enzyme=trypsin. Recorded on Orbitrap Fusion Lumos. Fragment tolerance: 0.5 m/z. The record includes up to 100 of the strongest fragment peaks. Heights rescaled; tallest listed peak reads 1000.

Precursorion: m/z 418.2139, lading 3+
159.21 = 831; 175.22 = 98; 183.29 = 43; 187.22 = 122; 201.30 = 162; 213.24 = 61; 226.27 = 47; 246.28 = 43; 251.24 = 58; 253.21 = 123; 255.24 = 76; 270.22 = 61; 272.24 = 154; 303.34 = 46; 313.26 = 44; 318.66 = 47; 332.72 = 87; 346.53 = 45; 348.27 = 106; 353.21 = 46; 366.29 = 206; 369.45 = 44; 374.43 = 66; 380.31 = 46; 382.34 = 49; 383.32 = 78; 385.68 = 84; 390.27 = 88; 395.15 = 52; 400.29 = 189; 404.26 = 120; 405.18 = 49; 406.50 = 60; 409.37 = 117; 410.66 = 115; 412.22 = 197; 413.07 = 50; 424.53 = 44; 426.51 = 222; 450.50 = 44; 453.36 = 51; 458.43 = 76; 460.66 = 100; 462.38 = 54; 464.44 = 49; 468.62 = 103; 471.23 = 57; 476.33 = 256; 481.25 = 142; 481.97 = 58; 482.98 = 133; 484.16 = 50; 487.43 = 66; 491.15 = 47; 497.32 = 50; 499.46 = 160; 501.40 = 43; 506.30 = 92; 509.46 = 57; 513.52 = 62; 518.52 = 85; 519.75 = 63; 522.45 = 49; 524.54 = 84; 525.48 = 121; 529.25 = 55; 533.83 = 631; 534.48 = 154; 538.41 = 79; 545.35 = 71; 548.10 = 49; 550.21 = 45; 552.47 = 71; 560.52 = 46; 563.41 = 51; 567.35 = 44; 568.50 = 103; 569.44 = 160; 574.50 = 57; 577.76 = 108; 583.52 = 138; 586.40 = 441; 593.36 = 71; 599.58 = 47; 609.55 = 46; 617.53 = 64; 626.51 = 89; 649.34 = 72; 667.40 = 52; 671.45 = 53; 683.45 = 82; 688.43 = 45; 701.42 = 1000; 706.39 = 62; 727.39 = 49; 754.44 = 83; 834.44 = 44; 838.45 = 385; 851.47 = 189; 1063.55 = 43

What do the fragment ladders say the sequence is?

The precursor ion (m/z 418.2139, charge 3+) has a neutral mass of 1251.620 Da.

Here is the y series, read from the C-terminus and starting from water plus a proton (19.018):
y1 175.22: +156.20 = R
y2 272.24: +97.02 = P
y3 400.29: +128.05 = K/Q
y4 499.46: +99.17 = V
y5 586.40: +86.94 = S
y6 701.42: +115.02 = D
y7 838.45: +137.03 = H
Spacing between the final y ion and MH+: 414.18 = a stretch that the mass alone does not identify

The b ions, taken from the N-terminus, build up from a proton (1.007):
b? 187.22: +186.21 = possibly W, or A + D, or E + G, or S + V (order not shown)
b? 552.47: +365.25 = a stretch that the mass alone does not identify
b? 667.40: +114.93 = D
b? 754.44: +87.04 = S

Across the two ladders, b 187.22 to the complement of y 838.45: 227.96 = possibly D + L/I, or E + V, or M + P, or N + N (order not shown)

Partial sequence: [186.21 Da][227.96 Da]HDSV(K/Q)PR.

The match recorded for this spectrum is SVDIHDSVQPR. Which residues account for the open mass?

SV weighs 186.100, for the gap of 186.21.
DI weighs 228.111, for the gap of 227.96.
Calculated mass 1251.621 Da; observed 1251.620 Da.

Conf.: confident
Peak assignments: y6 (701.42) | a2 (159.21) | y9++ (533.83) | y5 (586.40) | y7 (838.45) | y8++ (476.33) | parent-H2O+++ (412.22) | y3 (400.29) | y4 (499.46) | y2 (272.24) | y4-H2O (481.25) | y10++ (583.52) | b2 (187.22) | y1 (175.22) | b7 (754.44) | y6-H2O (683.45) | y2-NH3 (255.24) | b6-H2O (649.34) | b5 (552.47) | b6 (667.40)